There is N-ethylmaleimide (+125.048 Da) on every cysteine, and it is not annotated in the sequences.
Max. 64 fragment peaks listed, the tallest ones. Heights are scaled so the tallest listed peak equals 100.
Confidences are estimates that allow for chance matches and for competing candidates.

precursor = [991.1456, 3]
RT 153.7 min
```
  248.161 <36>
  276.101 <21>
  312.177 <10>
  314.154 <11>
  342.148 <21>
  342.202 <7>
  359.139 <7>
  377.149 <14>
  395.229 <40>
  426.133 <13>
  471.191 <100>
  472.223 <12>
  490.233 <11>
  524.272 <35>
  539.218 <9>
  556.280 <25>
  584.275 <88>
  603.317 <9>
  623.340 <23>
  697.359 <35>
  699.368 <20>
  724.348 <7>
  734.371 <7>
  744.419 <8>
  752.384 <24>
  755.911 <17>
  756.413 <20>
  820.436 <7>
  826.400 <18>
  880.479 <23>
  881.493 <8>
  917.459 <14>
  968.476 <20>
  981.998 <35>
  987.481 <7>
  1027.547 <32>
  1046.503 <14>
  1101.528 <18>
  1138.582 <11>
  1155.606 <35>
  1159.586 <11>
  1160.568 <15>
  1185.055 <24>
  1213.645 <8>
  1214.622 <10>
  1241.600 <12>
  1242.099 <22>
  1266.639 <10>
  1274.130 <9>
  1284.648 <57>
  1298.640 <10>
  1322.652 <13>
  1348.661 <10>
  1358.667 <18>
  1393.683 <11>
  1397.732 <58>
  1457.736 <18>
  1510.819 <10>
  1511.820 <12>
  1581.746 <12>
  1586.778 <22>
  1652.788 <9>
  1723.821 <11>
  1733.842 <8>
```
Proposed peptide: M[Oxidation]QTLIDM[Oxidation]AAQIAAGMAYLESQNYIHR (firm, 99%)
Mods: oxidation on M1 and oxidation on M7; Calculated mass: 2970.4038 Da; Precursor mass error: +3.8 ppm; Share of listed intensity explained: 20%; Backbone bonds with an ion: 13 of 25; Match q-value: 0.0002; Organism: Drosophila melanogaster; Observed mass: 2970.415 Da
Fragment ions: b2 (276.101), y2 (312.177), internal LID (342.202), b3-H2O (359.139), b3 (377.149), b4-H2O (472.223), b4 (490.233), b5 (603.317), y7 (917.459), y8 (1046.503), y9 (1159.586), y21 2+ (1185.055), y22 2+ (1241.600), y22 2+ 13C (1242.099), y10 (1322.652), y24 2+ (1348.661), y11 (1393.683), y13 (1581.746), y14 (1652.788), y15 (1723.821)
Likely interfering peptide: CLEILEQFKEVEFTK, charge 2, m/z 991.01; its peaks: y2 (248.161), b2 (342.148), y3 (395.229), b3 (471.191), y4 (524.272), b4 (584.275), y5 (623.340), b5 (697.359), y6 (752.384), b6 (826.400), y7 (880.479), y8 (1027.547), b8 (1101.528), y9 (1155.606), y10 (1284.648), b10 (1358.667), y11 (1397.732), b11 (1457.736), y12 (1510.819), b12 (1586.778), b13 (1733.842)

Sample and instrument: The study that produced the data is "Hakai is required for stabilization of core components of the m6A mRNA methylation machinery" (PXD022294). Sample species: Drosophila melanogaster. Recorded for this sample: strain: S2R+; material: cells; silac mix: Hakai knockdown (heavy) vs lacZ control knockdown (light), forward. The digest was prepared with trypsin. The instrument in this experiment was Q Exactive Plus; ions were fragmented by HCD.